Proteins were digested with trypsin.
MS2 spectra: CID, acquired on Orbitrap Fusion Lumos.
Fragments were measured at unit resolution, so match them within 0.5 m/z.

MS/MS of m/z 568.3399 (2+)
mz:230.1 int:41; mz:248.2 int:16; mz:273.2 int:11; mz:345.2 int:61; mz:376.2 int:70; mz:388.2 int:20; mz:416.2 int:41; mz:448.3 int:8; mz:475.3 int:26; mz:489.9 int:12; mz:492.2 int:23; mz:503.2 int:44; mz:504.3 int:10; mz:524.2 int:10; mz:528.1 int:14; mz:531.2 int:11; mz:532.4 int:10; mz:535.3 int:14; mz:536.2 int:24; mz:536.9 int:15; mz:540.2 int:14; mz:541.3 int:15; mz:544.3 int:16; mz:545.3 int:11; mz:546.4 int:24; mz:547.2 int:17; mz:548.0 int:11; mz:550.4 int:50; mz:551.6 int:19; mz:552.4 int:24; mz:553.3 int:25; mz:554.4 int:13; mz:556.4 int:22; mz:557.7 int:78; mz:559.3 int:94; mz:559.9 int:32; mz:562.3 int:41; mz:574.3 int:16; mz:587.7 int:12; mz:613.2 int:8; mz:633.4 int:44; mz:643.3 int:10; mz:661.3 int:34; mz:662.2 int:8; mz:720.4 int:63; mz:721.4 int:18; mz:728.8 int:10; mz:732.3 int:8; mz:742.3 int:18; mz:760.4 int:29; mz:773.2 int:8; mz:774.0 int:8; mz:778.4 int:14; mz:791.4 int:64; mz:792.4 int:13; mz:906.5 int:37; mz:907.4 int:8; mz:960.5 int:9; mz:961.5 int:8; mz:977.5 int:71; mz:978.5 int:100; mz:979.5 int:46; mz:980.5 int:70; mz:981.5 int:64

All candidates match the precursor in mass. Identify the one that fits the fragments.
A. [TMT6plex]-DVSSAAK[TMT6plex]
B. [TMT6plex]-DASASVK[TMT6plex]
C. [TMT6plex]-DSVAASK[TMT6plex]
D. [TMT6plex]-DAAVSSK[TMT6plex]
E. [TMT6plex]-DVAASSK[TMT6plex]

Candidate B: [TMT6plex]-DASASVK[TMT6plex]. The b and y ion matches total 5 for A, 12 for B, 5 for C, 7 for D and 5 for E.

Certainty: 0.99
Fragment ions: precursor-H2O++ = 559.3, y1 = 376.2, y6 = 791.4, y5 = 720.4, b1 = 345.2, y4 = 633.4, b3 = 503.2, b2 = 416.2, y3 = 562.3, b5 = 661.3, b6 = 760.4, y2 = 475.3, a2 = 388.2, y5 iso1 = 721.4, b6-H2O = 742.3, y3-H2O = 544.3, b4 = 574.3, y6 iso1 = 792.4, b5-H2O = 643.3, b3 iso1 = 504.3, b5 iso1 = 662.2, a6 = 732.3